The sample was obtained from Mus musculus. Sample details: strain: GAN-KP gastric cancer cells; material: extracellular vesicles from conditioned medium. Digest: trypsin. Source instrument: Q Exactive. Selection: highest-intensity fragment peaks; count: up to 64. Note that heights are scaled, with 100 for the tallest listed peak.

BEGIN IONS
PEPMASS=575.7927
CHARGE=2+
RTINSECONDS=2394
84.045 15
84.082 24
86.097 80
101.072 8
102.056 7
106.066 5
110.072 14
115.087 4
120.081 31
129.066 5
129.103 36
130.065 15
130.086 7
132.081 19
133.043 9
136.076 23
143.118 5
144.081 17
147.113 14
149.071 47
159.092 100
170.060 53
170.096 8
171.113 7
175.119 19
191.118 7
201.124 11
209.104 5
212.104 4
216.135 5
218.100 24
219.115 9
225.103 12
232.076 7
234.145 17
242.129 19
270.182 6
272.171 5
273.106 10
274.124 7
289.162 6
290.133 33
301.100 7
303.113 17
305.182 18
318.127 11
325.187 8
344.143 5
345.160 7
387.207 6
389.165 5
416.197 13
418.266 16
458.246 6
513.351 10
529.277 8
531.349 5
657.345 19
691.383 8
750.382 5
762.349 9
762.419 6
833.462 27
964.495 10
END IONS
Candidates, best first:
#1 WMAAC(cam)ILASK (confidence 99%)
PTMs: carbamidomethylation on C5; Elemental formula: C51H83N13O13S2; Calculated mass: 1149.5675 Da; Share of listed intensity explained: 49%; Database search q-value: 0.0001; Precursor neutral mass: 1149.571 Da; Order taken from the database: none
Matched peaks: {"159.092": "immonium W", "86.097": "immonium L/I", "129.103": "y1-H2O", "290.133": "a2", "833.462": "y8", "84.082": "immonium K-NH3", "305.182": "y3", "303.113": "internal AAC(cam)", "234.145": "y2", "418.266": "y4", "147.113": "y1", "416.197": "internal AAC(cam)I", "318.127": "b2", "964.495": "y9", "133.043": "immonium C(cam)", "691.383": "y6", "274.124": "internal MAA", "345.160": "internal AC(cam)I", "130.086": "y1-NH3", "762.419": "y7", "387.207": "internal C(cam)IL", "458.246": "internal AC(cam)IL", "531.349": "y5", "389.165": "b3", "216.135": "y2-H2O"}